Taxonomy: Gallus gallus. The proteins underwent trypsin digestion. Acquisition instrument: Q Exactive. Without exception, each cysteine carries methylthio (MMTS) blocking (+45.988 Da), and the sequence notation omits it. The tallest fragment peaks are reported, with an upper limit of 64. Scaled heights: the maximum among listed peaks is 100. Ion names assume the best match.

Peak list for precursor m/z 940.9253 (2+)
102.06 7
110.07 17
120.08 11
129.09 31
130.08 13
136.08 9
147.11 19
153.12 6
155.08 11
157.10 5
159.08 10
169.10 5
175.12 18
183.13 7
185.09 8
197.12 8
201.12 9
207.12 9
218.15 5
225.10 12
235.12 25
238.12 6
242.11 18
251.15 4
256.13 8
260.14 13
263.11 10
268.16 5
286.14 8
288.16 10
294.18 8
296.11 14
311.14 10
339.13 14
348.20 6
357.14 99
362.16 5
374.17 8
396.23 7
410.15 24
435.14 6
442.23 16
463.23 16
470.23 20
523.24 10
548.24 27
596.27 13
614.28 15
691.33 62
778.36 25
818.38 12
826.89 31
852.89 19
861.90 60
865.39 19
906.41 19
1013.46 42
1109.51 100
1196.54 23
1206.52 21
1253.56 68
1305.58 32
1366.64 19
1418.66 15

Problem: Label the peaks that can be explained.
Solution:
147.11 → y1
296.11 → y2
410.15 → y3
523.24 → y4
691.33 → y6
778.36 → y7
865.39 → y8
1109.51 → y10
1196.54 → y11
1253.56 → y12
1366.64 → y13
861.90 → y17++
256.13 → b3
852.89 → y17-H2O++
238.12 → b3-H2O
155.08 → PG internal
157.10 → SP-CO internal
169.10 → PA internal
185.09 → SP internal
242.11 → SPG internal
286.14 → DIG internal
357.14 → PGSD internal
396.23 → PALN internal
470.23 → PGSDI internal
120.08 → immonium F

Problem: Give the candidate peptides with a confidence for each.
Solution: ASPGSDIGSPFSSPALNCK
Certainty: 0.99

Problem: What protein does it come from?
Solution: Nucleoporin NDC1 (NDC1, A0A8V1A6U4), residues 510 to 528.